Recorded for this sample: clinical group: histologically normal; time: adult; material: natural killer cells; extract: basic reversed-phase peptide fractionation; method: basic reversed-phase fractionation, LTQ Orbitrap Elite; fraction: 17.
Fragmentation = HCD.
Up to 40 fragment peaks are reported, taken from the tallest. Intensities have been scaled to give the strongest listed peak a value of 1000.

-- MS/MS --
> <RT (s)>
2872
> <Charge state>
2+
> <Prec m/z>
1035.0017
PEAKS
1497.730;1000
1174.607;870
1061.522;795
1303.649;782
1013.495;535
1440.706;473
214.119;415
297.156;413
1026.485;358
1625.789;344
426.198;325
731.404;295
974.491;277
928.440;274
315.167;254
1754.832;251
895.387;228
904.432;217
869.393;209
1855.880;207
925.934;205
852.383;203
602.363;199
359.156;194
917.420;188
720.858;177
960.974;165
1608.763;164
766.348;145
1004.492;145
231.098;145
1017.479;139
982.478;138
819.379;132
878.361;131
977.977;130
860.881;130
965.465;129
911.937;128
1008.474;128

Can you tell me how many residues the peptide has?
Residue count: 18.

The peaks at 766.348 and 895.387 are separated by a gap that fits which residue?
Observed difference: 129.039. Matching residue: glutamate (E). Residue mass: 129.043.

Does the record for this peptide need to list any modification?
Yes. To be listed: carbamylation on the N-terminus.

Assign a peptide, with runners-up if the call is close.
[+43.0058]-AVTEQGHELSNEERNLLS
ID confidence: 99%

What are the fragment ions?
214.12: b(2), 231.10: int(TE), 297.16: b(3)-H2O, 315.17: b(3), 359.16: int(TEQ), 426.20: b(4)-H2O, 602.36: y(5), 720.86: y(12)^2, 731.40: y(6), 766.35: b(7), 860.88: b(15)-NH3^2, 869.39: b(15)^2, 878.36: b(8)-NH3, 895.39: b(8), 917.42: b(16)-NH3^2, 925.93: b(16)^2, 928.44: y(16)^2, 974.49: y(8), 977.98: y(17)^2, 982.48: b(17)^2, 1008.47: b(9), 1026.49: prec-NH3^2, 1061.52: y(9), 1174.61: y(10), 1303.65: y(11), 1440.71: y(12), 1497.73: y(13), 1608.76: y(14)-NH3, 1625.79: y(14), 1754.83: y(15), 1855.88: y(16)